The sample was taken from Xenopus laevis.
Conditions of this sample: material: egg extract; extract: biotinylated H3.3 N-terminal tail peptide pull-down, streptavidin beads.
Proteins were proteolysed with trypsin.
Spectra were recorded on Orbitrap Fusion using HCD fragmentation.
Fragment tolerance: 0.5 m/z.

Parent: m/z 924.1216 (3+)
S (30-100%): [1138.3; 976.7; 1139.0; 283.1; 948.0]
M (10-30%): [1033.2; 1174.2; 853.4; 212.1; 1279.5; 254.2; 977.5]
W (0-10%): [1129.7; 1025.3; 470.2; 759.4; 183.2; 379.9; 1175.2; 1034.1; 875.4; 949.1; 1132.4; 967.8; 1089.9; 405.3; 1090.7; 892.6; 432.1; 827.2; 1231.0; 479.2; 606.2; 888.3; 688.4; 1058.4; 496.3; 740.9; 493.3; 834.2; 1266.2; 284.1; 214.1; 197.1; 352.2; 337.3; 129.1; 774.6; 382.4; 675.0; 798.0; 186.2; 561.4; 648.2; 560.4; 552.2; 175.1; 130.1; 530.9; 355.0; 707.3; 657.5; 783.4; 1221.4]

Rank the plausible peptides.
{"VNPNAPILGPSNTFSEWEEKQGAER": "99%"}

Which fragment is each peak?
y20(2+) 1138.3; y17(2+) 976.7; a3 283.1; y16(2+) 948.0; y18(2+) or b19-H2O(2+) 1033.2; y23(3+) 853.4; y23(2+) 1279.5; y9 1132.4; y4 432.1; b5-NH3 479.2; b5 496.3; b2 214.1; b2-NH3 197.1; y11(2+) 675.0; a2 186.2; y5 560.4; y1 175.1

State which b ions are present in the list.
b2 and b5.

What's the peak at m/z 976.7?
mz=976.7; ion=y17(2+); description=the last 17 residues (GPSNTFSEWEEKQGAER), charge 2+

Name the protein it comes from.
UBX domain-containing protein (XELAEV_18046471mg, A0A974BTC9), residues 234 to 258; it is shared, with other genes numbering 1.